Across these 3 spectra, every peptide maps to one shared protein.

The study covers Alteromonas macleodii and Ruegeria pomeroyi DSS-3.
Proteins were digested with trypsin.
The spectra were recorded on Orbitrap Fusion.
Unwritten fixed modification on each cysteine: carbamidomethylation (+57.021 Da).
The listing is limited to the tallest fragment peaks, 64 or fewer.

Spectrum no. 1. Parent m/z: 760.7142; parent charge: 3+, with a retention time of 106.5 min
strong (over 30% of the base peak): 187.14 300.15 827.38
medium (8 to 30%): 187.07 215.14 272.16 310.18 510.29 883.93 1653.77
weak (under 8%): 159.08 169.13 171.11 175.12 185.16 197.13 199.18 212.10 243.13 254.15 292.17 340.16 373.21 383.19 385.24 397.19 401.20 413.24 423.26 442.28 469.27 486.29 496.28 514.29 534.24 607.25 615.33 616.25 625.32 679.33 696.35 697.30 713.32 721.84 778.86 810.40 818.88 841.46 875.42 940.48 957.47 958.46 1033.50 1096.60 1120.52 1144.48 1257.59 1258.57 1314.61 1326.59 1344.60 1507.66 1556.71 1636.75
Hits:
- TLGELLPNQGHYFNADSLYK (99%)
Assignments: 310.18 y2, 423.26 y3, 510.29 y4, 625.32 y5, 696.35 y6, 810.40 y7, 957.47 y8, 1120.52 y9, 1257.59 y10, 1314.61 y11, 721.84 y12^2, 1556.71 y13, 778.86 y13^2, 1653.77 y14, 827.38 y14^2, 883.93 y15^2, 940.48 y16^2, 1033.50 y18^2, 215.14 b2, 272.16 b3, 401.20 b4, 514.29 b5, 292.17 y2-H2O, 679.33 y6-NH3, 397.19 y7-NH3^2, 713.32 y12-NH3^2, 1636.75 y14-NH3, 818.88 y14-NH3^2, 875.42 y15-NH3^2, 197.13 b2-H2O, 254.15 b3-H2O, 383.19 b4-H2O, 496.28 b5-H2O, 187.14 a2, 373.21 a4, 486.29 a5, 159.08 int GE-CO, 171.11 int LG, 187.07 int GE, 212.10 int PN, 243.13 int EL, 300.15 int LGE, 340.16 int PNQ, 413.24 int LGEL, 534.24 int PNQGH

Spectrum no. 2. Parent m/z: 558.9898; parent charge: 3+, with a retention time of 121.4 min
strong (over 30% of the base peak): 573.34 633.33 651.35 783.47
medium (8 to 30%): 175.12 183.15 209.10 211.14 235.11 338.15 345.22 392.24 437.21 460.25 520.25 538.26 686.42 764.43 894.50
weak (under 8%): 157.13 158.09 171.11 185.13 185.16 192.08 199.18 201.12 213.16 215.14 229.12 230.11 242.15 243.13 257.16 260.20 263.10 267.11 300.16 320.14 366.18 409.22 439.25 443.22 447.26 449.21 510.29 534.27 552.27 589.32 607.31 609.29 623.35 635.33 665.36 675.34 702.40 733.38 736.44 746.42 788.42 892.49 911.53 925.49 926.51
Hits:
- AHEVTLLQPLLDAVR (99%)
Assignments: 175.12 y1, 345.22 y3, 460.25 y4, 573.34 y5, 686.42 y6, 783.47 y7, 392.24 y7^2, 911.53 y8, 209.10 b2, 338.15 b3, 437.21 b4, 538.26 b5, 651.35 b6, 764.43 b7, 892.49 b8, 158.09 y1-NH3, 257.16 y2-NH3, 443.22 y4-NH3, 894.50 y8-NH3, 447.26 y8-H2O^2, 320.14 b3-H2O, 520.25 b5-H2O, 633.33 b6-H2O, 746.42 b7-H2O, 409.22 a4, 623.35 a6, 171.11 int AV, 183.15 int PL-CO, 201.12 int VT, 211.14 int PL, 215.14 int TL, 242.15 int LQ, 267.11 int HE, 300.16 int LDA, 366.18 int HEV, 439.25 int PLLD

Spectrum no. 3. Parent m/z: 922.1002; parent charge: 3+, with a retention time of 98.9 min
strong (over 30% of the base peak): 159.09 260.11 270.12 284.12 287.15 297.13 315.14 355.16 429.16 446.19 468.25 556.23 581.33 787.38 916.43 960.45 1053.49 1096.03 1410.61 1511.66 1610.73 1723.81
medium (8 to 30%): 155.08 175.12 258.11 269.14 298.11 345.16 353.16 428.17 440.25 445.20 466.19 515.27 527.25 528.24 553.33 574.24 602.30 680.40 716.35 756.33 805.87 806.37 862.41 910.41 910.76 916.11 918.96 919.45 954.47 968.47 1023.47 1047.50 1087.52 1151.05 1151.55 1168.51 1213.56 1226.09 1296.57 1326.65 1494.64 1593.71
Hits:
- QWMQPGEAIIVTNQDHEANSGPWR (99%)
Assignments: 175.12 y1, 515.27 y4, 602.30 y5, 716.35 y6, 787.38 y7, 916.43 y8, 1053.49 y9, 527.25 y9^2, 1168.51 y10, 1296.57 y11, 1410.61 y12, 1511.66 y13, 756.33 y13^2, 1610.73 y14, 805.87 y14^2, 1723.81 y15, 862.41 y15^2, 918.96 y16^2, 954.47 y17^2, 1047.50 y19^2, 1096.03 y20^2, 315.14 b2, 446.19 b3, 574.24 b4, 1494.64 y13-NH3, 1593.71 y14-NH3, 1087.52 y20-NH3^2, 1151.05 y21-H2O^2, 1151.55 y21-NH3^2, 297.13 b2-H2O, 298.11 b2-NH3, 428.17 b3-H2O, 429.16 b3-NH3, 556.23 b4-H2O, 1023.47 b9-H2O, 287.15 a2, 155.08 int PG, 260.11 int MQ, 284.12 int PGE, 355.16 int PGEA, 468.25 int PGEAI, 581.33 int PGEAII, 159.09 imm W, 806.37 y14^2+i, 919.45 y16^2+i

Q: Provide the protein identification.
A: Aminotransferase, class V (SPO1916, Q5LS54, Ruegeria pomeroyi).

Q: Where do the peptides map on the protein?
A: QWMQPGEAIIVTNQDHEANSGPWR (104-127), TLGELLPNQGHYFNADSLYK (236-255), AHEVTLLQPLLDAVR (304-318).

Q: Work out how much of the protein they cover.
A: 59 out of 407 residues (14%).